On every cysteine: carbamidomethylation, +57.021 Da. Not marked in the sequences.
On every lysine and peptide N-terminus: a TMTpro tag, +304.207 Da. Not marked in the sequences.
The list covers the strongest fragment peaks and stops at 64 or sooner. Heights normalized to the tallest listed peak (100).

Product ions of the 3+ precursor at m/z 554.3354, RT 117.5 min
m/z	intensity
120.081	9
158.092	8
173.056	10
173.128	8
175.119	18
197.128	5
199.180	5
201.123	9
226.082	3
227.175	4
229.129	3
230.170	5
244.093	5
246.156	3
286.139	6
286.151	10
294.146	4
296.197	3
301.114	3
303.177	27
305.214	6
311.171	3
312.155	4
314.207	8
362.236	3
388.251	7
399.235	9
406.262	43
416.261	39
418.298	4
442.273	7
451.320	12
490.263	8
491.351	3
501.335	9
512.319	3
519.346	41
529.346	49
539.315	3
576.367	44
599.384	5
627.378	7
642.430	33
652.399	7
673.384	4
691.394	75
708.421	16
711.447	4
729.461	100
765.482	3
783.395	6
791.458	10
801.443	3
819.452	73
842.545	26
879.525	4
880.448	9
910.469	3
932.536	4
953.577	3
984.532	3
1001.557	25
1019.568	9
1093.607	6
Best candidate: TLGDQLSLLLGAR (prob. 99%)
Modified residues: only the fixed ones; Calculated monoisotopic mass: 1659.9844 Da; Bond coverage: 12 of 12; Source protein: C-type mannose receptor 2 (Mrc2, Q64449); Residues: 124-136; Neutral mass: 1659.984 Da; Order not fixed by the main ion series: none
Fragment assignments:
- y7, 729.461
- b4, 691.394
- b5, 819.452
- y5, 529.346
- b3, 576.367
- b1, 406.262
- b2, 519.346
- y4, 416.261
- y6, 642.430
- y3, 303.177
- y8, 842.545
- b7-H2O, 1001.557
- y1, 175.119
- y3-NH3, 286.151
- a5, 791.458
- int GD, 173.056
- y4-NH3, 399.235
- b2-H2O, 501.335
- b7, 1019.568
- int LS, 201.123
- int LSL, 314.207
- int LS-CO, 173.128
- y1-NH3, 158.092
- tag ion, 305.214
- int LGD, 286.139
- int LL-CO, 199.180
- int DQ, 244.093
- b4-H2O, 673.384
- int LL, 227.175
- y7-H2O, 711.447
- b6, 932.536
- y5-NH3, 512.319
- int LSL-H2O, 296.197
- b5-H2O, 801.443
- y2-NH3, 229.129
- a2, 491.351
- y2, 246.156
- y9-NH3, 953.577
- int GDQ, 301.114

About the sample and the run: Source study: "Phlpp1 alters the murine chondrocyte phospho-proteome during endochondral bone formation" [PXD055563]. The sample under study is from Mus musculus. Experimental condition: material: chondrocytes; extract: total protein (unenriched); fraction: 09. Protease: trypsin. Run on Orbitrap Fusion Lumos.